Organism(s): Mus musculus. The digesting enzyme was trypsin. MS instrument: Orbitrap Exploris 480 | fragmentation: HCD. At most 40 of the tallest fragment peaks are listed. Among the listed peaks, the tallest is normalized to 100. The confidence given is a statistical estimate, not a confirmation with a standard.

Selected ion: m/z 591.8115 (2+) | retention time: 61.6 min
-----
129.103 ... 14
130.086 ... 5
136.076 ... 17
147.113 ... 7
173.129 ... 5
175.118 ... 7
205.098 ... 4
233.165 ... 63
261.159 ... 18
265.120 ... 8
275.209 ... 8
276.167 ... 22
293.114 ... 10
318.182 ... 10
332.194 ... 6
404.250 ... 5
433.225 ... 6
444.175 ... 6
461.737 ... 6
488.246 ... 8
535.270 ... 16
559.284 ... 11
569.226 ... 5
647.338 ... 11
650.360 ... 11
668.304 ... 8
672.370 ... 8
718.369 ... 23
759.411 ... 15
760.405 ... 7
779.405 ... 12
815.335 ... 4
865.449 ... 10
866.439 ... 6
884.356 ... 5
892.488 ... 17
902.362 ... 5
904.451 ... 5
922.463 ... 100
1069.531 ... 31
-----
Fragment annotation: y1 at 147.113; y2 at 275.209; y3 at 404.250; y5 at 647.338; y6 at 718.369; y7 at 865.449; y7++ at 433.225; y8 at 922.463; y8++ at 461.737; y9 at 1069.531; y9++ at 535.270; b2 at 261.159; b3 at 318.182; y1-H2O at 129.103; y1-NH3 at 130.086; y8-H2O at 904.451; a2 at 233.165; internal-FG at 205.098; internal-ANEE at 444.175
Candidate peptides:
1. IFGFANEEKK (prob. 99%)
Backbone bonds with an ion: 8 of 9
Source protein: Macrophage mannose receptor 1 (Mrc1, Q61830)
Position in protein: 958-967
Taxon: Mus musculus